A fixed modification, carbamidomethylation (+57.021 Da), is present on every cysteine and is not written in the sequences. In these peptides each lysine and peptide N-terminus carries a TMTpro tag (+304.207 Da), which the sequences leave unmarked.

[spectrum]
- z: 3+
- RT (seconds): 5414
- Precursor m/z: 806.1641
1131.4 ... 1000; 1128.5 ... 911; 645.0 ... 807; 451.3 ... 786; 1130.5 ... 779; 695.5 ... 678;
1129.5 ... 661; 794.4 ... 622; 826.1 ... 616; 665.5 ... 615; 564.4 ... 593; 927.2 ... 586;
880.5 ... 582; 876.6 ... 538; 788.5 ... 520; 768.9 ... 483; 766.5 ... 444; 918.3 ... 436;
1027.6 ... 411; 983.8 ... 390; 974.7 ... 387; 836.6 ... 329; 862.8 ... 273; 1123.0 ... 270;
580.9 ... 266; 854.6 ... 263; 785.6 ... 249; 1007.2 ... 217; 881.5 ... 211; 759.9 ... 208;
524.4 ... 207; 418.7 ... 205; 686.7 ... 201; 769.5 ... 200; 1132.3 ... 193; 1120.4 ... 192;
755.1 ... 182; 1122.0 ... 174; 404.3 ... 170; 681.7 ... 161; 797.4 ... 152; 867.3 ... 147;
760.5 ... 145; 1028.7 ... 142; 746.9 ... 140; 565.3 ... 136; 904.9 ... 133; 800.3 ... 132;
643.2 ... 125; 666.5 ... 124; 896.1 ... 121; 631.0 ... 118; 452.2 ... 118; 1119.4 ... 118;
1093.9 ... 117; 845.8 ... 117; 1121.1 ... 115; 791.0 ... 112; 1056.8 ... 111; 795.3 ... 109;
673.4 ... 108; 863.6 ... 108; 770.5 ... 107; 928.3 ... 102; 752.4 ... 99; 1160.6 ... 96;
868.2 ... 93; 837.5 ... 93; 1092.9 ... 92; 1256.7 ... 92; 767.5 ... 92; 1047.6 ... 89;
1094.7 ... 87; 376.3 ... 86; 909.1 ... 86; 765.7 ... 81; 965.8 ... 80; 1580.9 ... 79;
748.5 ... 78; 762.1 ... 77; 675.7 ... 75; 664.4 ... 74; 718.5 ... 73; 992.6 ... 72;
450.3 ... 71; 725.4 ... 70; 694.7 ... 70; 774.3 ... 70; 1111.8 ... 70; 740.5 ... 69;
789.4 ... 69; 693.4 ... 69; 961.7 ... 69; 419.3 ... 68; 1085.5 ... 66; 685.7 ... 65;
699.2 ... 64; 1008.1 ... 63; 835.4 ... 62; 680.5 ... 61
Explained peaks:
376.3	a1
404.3	b1
418.7	b2++
451.3	y1
452.2	y1 isotope
524.4	b4++
564.4	y2
565.3	y2 isotope
580.9	b5++
645.0	b6++
665.5	y3
666.5	y3 isotope
685.7	y9++
686.7	b7-H2O++
695.5	b7++
748.5	y4-H2O
766.5	y4
767.5	y4 isotope
768.9	b8++
791.0	y11++
800.3	parent-H2O+++
826.1	b9++
836.6	b2
837.5	b2 isotope
876.6	b10++
880.5	y5
881.5	y5 isotope
918.3	b11-H2O++
927.2	b11++
974.7	b12-H2O++
983.8	b12++
1007.2	y12++
1027.6	y6
1028.7	y6 isotope
1047.6	b4
1128.5	y7
1129.5	y7 isotope
1160.6	b5
1256.7	y8
1580.9	y11
Top candidate: VKPNLQTFNTTLK (99%)
PTMs: only the fixed ones
Formula: C92[13C]21H189N21[15N]6O29
Intensity explained: 58%
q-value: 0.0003

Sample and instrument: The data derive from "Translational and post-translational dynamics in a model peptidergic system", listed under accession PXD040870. The analysed material came from Rattus norvegicus. Sample conditions: strain: Sprague Dawley; material: supraoptic nucleus (neuronal cell bodies); group: treatments mixed within TMT plex: control and 48 h water deprivation; fraction: 13. Protein digestion was performed with trypsin. Acquisition details: instrument Orbitrap Fusion Lumos, fragmentation CID. Fragment masses are of low resolution, good to about 0.5 m/z.